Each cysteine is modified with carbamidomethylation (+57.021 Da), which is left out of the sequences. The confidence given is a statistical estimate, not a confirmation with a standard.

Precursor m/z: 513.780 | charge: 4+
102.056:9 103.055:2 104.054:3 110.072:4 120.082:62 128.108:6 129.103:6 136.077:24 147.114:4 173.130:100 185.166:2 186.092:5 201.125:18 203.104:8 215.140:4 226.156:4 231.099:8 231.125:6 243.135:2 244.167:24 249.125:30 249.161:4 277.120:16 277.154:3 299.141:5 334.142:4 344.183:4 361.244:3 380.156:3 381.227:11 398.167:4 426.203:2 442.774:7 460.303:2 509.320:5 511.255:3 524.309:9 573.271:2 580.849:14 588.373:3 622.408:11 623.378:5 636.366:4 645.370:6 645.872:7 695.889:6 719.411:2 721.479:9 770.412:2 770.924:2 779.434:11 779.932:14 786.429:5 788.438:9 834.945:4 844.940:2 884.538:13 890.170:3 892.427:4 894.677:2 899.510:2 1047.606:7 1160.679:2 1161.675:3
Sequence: SIFEGGATELYYVLKHPK, probability 99%
Theoretical neutral mass: 2051.0728 Da
Explained intensity: 85%
Backbone bonds with an ion: 13 of 17
Species: Homo sapiens
Stretches of unproven order: S1-I2, F3-E4, G5-A7
Explained peaks: y1 147.114, y2 244.167, y3 381.227, y4 509.320, y5 622.408, y6 721.479, y6++ 361.244, y7 884.538, y7++ 442.774, y8 1047.606, y8++ 524.309, y9 1160.679, y9++ 580.849, y10++ 645.370, y11++ 695.889, y14++ 788.438, b2 201.125, y1-H2O 129.103, y2-H2O 226.156, y10-H2O++ 636.366, y14-H2O++ 779.434, b6-H2O 573.271, a2 173.130, internal-TE-CO 203.104, internal-EL-CO 215.140, internal-TE 231.099, internal-EL 243.135, internal-FE-CO 249.125, internal-FE 277.120, internal-FEG 334.142, internal-TEL 344.183, internal-YYV 426.203, immonium E 102.056, immonium H 110.072, immonium F 120.082, immonium Y 136.077, y10++ isotope 645.872, y14-H2O++ isotope 779.932

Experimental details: Sample: Homo sapiens. Proteins were cut into peptides with trypsin. Fragmentation = HCD.